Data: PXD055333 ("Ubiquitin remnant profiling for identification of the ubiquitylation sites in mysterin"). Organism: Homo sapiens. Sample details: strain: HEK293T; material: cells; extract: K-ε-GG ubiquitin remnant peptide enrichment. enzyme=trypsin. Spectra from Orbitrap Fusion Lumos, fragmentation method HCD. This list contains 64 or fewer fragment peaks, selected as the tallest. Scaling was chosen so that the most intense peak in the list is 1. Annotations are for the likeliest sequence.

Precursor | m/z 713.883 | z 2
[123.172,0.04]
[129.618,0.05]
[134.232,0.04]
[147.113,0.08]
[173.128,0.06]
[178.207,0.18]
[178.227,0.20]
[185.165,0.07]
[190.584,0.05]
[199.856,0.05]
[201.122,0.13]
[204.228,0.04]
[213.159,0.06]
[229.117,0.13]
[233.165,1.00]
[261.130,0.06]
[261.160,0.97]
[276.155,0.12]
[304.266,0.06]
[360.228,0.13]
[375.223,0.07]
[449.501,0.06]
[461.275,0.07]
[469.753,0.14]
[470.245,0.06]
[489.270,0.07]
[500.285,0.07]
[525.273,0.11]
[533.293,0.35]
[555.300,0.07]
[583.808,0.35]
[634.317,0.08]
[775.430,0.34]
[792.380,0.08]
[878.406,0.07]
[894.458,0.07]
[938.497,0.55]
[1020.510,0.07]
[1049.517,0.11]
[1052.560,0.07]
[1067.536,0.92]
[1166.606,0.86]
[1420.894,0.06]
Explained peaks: {"147.113": "y1+", "185.165": "internal LV-CO", "201.122": "internal VE-CO", "213.159": "internal LV", "229.117": "internal VE", "233.165": "a2+", "261.160": "b2+", "276.155": "y2+", "360.228": "b3+", "375.223": "y3+", "461.275": "a4+", "469.753": "y7++", "489.270": "b4+", "500.285": "internal K[+114.0429]SAV", "533.293": "y5+", "583.808": "y9++", "634.317": "b5-H2O+", "775.430": "y6+", "938.497": "y7+", "1049.517": "y8-H2O+", "1067.536": "y8+", "1166.606": "y9+"}
Ranking: {"FLVEYK[+114.0429]SAVEK": 0.99}
Calculated monoisotopic mass: 1425.7504 Da | Intensity explained: 81% | Backbone bonds with an ion: 8 of 10 | Observed mass: 1425.751 Da